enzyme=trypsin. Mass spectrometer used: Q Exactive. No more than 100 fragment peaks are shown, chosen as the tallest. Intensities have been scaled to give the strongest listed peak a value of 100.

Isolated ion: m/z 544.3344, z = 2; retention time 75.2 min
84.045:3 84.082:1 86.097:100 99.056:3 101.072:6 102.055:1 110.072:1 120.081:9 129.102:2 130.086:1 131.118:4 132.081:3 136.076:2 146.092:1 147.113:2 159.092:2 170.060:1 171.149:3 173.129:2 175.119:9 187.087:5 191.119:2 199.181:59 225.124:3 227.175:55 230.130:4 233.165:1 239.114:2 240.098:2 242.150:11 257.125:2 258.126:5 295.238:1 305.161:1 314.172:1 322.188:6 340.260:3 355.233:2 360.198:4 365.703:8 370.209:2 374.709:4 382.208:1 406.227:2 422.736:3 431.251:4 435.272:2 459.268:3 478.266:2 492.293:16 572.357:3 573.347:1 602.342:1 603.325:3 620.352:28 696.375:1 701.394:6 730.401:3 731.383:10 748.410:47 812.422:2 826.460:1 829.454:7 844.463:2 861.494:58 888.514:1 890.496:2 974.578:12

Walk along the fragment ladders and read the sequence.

Since the precursor at m/z 544.3344 has charge 2+, its neutral mass is 1086.654 Da.

y ladder, starting at 19.018 for water plus a proton, read from the C-terminus:
y1 175.119: +156.101 = R
y2 322.188: +147.069 = F
y3 435.272: +113.084 = L/I
y4 492.293: +57.021 = G
y5 620.352: +128.059 = Q
y6 748.410: +128.058 = Q
y7 861.494: +113.084 = L/I
y8 974.578: +113.084 = L/I
The gap from the last y ion to the whole peptide (MH+) is 113.08, which corresponds to L/I

From a start of one proton (1.007), the b ions read from the N-terminal end:
b2 227.175: +226.168 = perhaps L/I + L/I
b3 340.260: +113.085 = L/I

The peptide comes out as ILIQQGLFR, calculated mass 1086.655 Da. Telling L from I takes more than these masses.

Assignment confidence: 0.99
Explained peaks:
84.045 → Q-NH3 immonium
86.097 → L/I immonium
101.072 → Q immonium
120.081 → F immonium
175.119 → y1
199.181 → a2
227.175 → b2
242.150 → int. IQ
257.125 → int. QQ
305.161 → y2-NH3
322.188 → y2
340.260 → b3
355.233 → int. LIQ
370.209 → int. IQQ
374.709 → y6²⁺
422.736 → y7-NH3²⁺
431.251 → y7²⁺
435.272 → y3
492.293 → y4
603.325 → y5-NH3
620.352 → y5
731.383 → y6-NH3
748.410 → y6
844.463 → y7-NH3
861.494 → y7
974.578 → y8